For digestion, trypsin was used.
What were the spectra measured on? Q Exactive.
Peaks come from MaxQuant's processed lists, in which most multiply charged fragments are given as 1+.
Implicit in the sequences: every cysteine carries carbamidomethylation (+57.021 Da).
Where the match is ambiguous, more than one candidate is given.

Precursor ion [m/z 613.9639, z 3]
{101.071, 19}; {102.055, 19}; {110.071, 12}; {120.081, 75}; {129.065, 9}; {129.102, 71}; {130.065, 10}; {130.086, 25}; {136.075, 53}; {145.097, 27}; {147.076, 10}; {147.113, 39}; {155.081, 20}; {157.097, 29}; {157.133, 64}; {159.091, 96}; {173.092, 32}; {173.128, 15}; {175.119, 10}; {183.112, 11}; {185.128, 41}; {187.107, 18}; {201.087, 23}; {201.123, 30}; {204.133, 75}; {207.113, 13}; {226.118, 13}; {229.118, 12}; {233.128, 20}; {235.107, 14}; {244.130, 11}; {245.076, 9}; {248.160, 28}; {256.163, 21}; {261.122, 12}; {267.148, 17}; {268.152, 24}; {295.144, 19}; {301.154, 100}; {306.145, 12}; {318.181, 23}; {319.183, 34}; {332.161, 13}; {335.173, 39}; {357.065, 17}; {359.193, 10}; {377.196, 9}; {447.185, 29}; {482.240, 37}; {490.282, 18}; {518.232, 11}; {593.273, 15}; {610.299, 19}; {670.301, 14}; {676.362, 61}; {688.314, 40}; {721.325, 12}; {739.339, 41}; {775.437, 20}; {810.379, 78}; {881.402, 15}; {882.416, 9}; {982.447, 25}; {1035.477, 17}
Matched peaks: {"810.38": "y7", "204.13": "y2", "120.08": "immonium F", "129.10": "a2", "739.34": "y6", "688.31": "b7", "335.17": "y3", "147.11": "y1", "482.24": "y4", "173.09": "int AT", "201.12": "int SI", "157.10": "b2", "145.10": "int AT-CO", "130.09": "y1-NH3", "201.09": "int AE", "155.08": "int AT-H2O", "610.30": "y5", "101.07": "immonium Q", "102.06": "immonium E", "187.11": "y2-NH3", "1035.48": "y10-H2O", "593.27": "y5-NH3", "173.13": "int SI-CO", "670.30": "b7-H2O", "226.12": "b3-H2O", "721.33": "y6-H2O", "244.13": "b3", "183.11": "int SI-H2O", "245.08": "int ED"}
Top candidate: VGSSIEDVATAAEQFMGK
Confidence in the match: firm, 99%
Other candidates: none
Formula: C78H126N20O29S
Calculated mass: 1838.8720 Da
Error: -1.2 ppm
Bond coverage: 10 of 17
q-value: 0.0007